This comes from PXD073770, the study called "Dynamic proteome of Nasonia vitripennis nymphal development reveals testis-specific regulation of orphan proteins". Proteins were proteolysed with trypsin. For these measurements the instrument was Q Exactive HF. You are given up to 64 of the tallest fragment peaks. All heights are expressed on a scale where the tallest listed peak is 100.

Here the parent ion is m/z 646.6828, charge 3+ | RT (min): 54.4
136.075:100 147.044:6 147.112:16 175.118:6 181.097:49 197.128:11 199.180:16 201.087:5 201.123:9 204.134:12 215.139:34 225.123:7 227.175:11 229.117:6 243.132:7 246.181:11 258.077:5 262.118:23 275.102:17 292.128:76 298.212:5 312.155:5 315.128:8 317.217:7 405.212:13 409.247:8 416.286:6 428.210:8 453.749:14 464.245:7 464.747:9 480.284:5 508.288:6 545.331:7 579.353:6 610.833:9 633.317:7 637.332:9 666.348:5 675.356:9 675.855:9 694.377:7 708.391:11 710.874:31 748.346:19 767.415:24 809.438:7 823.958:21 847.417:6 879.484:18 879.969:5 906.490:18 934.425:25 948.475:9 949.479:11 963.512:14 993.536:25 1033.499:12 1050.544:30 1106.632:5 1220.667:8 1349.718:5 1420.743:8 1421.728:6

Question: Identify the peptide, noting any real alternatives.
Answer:
- YQIIAENINGKDVAYVK 99%

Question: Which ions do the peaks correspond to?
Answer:
136.075 immonium Y
292.128 b2
710.874 y13++
993.536 y9
767.415 y14++
823.958 y15++
879.484 y8
275.102 b2-NH3
199.180 int. II-CO
147.112 y1
405.212 b3
227.175 int. II
246.181 y2
675.855 y12++ isotope
610.833 y11++
675.356 y12++
428.210 int. IAEN
1220.667 y11
1420.743 y13
315.128 int. AEN
409.247 y3
694.377 y6
579.353 y5
298.212 int. IIA
201.087 int. AE
480.284 y4
666.348 y12-H2O++

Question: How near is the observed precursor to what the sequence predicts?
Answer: Calculation gives m/z 646.6826, hence an error of +0.4 ppm.

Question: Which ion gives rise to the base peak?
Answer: m/z 136.075 is assigned as immonium Y, that is, the immonium ion of tyrosine.

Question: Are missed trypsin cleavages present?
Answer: Missed sites: 1, after K11.

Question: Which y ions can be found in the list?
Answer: y1, y2, y3, y4, y5, y6, y8, y9, y11, y12, y13, y14 and y15.